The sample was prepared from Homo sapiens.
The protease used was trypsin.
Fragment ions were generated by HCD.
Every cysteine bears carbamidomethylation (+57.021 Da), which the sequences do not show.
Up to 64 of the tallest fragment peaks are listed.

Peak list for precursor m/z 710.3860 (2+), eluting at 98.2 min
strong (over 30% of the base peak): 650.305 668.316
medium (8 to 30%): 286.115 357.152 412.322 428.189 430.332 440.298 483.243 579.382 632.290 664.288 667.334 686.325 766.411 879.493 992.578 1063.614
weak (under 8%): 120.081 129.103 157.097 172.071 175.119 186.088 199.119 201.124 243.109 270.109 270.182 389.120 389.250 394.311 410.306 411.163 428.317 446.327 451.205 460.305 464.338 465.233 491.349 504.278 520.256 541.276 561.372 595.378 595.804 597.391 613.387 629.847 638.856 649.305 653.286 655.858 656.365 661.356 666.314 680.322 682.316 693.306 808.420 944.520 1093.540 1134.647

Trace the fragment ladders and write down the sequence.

The precursor appears at m/z 710.3860 with charge 2+; its neutral mass is 1418.757 Da.

Beginning at water plus a proton (19.018), read the y ions from the C-terminus:
y1 175.119: +156.101 = R
y3 389.250: +214.131 = a gap that may be L/I + T (this step gives no order)
y4 504.278: +115.028 = D
y5 667.334: +163.056 = Y
y6 766.411: +99.077 = V
y7 879.493: +113.082 = L/I
y8 992.578: +113.085 = L/I
y9 1063.614: +71.036 = A
y10 1134.647: +71.033 = A
From the last y ion to the whole peptide (MH+): 285.12 = a stretch of undetermined residues

b series, N-terminal end first, starting from the mass of a proton (1.007):
b2 172.071: +171.064 = a gap that may be G + N (this step gives no order)
b3 286.115: +114.044 = N
b4 357.152: +71.037 = A
b5 428.189: +71.037 = A
b6 541.276: +113.087 = L/I

The steps fix <171.064>NAALLVYD<214.131>R, where a mass stands for residues that they leave open. L stands for leucine or isoleucine, which have the same mass.

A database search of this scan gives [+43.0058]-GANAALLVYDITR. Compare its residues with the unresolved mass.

171.064: [+43.0058]-GA, 171.064 by calculation
214.131: IT, 214.132 by calculation
The whole peptide comes to 1418.752 Da, against 1418.757 measured.

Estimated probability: 99%
Peak assignments: 172.07: b2, 175.12: y1, 186.09: internal AN, 286.12: b3, 357.15: b4, 389.25: y3, 411.16: b5-NH3, 428.19: b5, 504.28: y4, 541.28: b6, 667.33: y5, 766.41: y6, 879.49: y7, 992.58: y8, 1063.61: y9, 1134.65: y10